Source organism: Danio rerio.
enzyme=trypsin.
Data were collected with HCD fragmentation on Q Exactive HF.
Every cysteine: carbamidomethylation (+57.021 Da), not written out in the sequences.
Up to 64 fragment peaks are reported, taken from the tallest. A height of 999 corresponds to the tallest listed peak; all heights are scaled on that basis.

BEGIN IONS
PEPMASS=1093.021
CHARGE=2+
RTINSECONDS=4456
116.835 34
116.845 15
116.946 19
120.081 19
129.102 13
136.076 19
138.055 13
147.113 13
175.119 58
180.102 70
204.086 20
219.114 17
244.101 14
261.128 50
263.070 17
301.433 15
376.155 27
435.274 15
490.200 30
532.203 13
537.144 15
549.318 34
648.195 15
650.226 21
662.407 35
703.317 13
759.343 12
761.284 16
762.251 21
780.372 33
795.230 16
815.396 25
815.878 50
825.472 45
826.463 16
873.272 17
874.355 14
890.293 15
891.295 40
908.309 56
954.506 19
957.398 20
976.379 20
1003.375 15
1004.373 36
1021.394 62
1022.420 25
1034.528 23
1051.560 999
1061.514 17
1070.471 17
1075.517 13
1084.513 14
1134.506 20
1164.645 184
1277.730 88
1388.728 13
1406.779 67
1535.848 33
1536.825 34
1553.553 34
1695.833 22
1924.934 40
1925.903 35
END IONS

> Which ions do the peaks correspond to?
120.081 imm(F) | 136.076 imm(Y) | 175.119 y1 | 261.128 b2 | 263.070 int. M[+15.9949]D | 376.155 b3 | 435.274 y3 | 490.200 b4 | 537.144 int. M[+15.9949]DNC | 549.318 y4 | 650.226 b5 | 662.407 y5 | 762.251 b6-NH3 | 825.472 y6 | 890.293 b7-H2O | 891.295 b7-NH3 | 908.309 b7 | 954.506 y7 | 957.398 b8-CH4SO | 1003.375 b8-H2O | 1004.373 b8-NH3 | 1021.394 b8 | 1034.528 y8-NH3 | 1051.560 y8 | 1084.513 precursor-NH3++ | 1164.645 y9 | 1277.730 y10 | 1406.779 y11 | 1695.833 y13 | 1924.934 y15

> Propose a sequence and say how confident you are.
{"IM[+15.9949]DNCEELIPEYLNFIR": "almost certain, 99%"}

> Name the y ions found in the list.
y1, y3, y4, y5, y6, y7, y8, y9, y10, y11, y13 and y15.

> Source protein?
Heat shock protein HSP 90-beta (hsp90ab1, O57521), residues 361 to 377.

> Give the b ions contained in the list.
b2, b3, b4, b5, b7 and b8.